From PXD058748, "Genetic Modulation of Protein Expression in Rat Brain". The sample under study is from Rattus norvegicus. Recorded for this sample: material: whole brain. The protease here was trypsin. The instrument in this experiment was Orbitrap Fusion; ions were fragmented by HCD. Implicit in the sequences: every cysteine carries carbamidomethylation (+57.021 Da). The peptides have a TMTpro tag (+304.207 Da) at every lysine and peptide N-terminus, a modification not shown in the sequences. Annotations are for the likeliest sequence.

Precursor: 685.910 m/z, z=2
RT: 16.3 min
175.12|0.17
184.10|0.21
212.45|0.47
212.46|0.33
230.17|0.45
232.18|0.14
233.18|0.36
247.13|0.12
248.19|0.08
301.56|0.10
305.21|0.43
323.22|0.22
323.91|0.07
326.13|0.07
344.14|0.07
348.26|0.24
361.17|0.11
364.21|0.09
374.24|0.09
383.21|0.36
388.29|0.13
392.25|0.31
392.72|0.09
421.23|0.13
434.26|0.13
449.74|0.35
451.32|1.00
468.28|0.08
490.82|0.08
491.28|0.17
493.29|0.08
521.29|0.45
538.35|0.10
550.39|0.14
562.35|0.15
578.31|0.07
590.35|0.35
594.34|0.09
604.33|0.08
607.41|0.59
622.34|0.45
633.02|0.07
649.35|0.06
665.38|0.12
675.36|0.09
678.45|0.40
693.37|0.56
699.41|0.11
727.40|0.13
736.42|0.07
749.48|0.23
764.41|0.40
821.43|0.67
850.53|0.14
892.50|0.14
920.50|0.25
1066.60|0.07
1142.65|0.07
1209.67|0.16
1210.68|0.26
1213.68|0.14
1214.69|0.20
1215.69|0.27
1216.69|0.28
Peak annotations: 451.32 is y1 +K, 550.39 is y2 +V, 607.41 is y3 +G, 678.45 is y4 +A, 749.48 is y5 +A, 850.53 is y6 +T, 392.25 is b1 +S, 521.29 is b2 +E, 622.34 is b3 +T, 693.37 is b4 +A, 764.41 is b5 +A, 821.43 is b6 +G, 920.50 is b7 +V, 604.33 is b3-H2O, 675.36 is b4-H2O, 493.29 is a2, 594.34 is a3, 665.38 is a4, 736.42 is a5, 892.50 is a7, 305.21 is intact tag
Putative peptide: SETAAGVK
Confidence in the match: high, 99%
Modifications: only the fixed ones
Matched intensity: 48%
Backbone bonds with an ion: 7 of 7
Source protein: Exosome complex component 10 (Exosc10, D4A1X2)
Neutral mass: 1369.805 Da
Residues the ladder does not order: none